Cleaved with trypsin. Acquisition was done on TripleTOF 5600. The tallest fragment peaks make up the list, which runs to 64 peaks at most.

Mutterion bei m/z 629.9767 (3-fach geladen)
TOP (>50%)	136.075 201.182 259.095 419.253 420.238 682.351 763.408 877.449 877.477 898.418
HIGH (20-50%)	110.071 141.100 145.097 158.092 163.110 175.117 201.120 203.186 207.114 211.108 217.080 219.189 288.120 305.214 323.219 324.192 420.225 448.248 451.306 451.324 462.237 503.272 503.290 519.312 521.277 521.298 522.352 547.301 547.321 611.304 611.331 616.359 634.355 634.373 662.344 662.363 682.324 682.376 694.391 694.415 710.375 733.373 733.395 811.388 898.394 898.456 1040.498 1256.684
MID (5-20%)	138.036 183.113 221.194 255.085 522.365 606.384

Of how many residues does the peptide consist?
Residue count: 14.

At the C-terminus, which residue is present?
R = arginine.

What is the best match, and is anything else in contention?
[+304.2054]-DTLENISEAYATTR (secure, 99%)

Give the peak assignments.
136.075 -> imm. Y, 158.092 -> y1-NH3, 175.117 -> y1, 288.120 -> SEA internal, 305.214 -> cleaved tag, 420.238 -> b1, 448.248 -> y4, 503.272 -> b2-H2O, 611.304 -> y5, 616.359 -> b3-H2O, 682.351 -> y6, 763.408 -> b4, 811.388 -> y7, 877.449 -> b5, 898.418 -> y8

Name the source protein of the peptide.
Pentacotripeptide-repeat region of PRORP domain-containing protein (Ahy_B09g100236, A0A444XX80), residues 177 to 190; the same sequence is also encoded elsewhere (other genes: 1).

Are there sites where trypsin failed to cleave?
No.

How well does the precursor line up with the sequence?
The error is -23.6 ppm, given a calculated m/z of 629.9916.